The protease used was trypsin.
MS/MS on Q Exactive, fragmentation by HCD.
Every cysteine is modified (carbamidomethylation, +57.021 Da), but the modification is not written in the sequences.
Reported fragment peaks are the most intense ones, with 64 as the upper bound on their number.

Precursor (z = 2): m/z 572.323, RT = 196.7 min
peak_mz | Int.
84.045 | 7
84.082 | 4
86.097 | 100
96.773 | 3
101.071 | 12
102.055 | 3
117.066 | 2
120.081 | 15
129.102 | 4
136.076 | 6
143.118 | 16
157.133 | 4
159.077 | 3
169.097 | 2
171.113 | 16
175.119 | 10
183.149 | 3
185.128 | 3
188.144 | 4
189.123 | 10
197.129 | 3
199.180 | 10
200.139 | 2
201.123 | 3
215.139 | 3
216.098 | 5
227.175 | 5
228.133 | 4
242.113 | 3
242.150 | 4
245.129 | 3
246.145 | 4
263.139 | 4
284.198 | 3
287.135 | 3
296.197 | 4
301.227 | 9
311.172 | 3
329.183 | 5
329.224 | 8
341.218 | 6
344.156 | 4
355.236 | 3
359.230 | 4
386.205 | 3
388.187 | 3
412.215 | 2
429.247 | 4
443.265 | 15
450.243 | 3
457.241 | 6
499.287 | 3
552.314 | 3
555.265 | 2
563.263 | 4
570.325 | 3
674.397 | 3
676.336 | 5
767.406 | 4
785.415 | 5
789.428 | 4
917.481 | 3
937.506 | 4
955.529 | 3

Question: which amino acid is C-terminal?
It is glycine (G).

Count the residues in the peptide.
The peptide is 12 residues long.

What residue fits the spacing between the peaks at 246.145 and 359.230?
The two peaks differ by 113.085; this matches leucine or isoleucine (L/I), residue mass 113.084.

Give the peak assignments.
- 86.097: imm(L/I)
- 171.113: y2-H2O
- 101.071: imm(Q)
- 189.123: y2
- 84.045: imm(Q-NH3)
- 341.218: y4-H2O
- 457.241: b5
- 785.415: b8
- 329.183: int. LSQ
- 767.406: b8-H2O
- 359.230: y4
- 246.145: y3
- 429.247: a5
- 228.133: y3-H2O
- 344.156: b4
- 937.506: b10-H2O
- 955.529: b10
- 159.077: b2
- 287.135: b3
- 386.205: int. SQIG
- 284.198: int. GIL
- 311.172: int. LSQ-H2O
- 570.325: b6
- 552.314: b6-H2O

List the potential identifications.
TGQGILSQIGLG (high, 99%)

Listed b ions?
b2, b3, b4, b5, b6, b8 and b10.

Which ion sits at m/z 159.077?
The peak at m/z 159.077 comes from b2, that is, the first 2 residues (TG), charge 1+.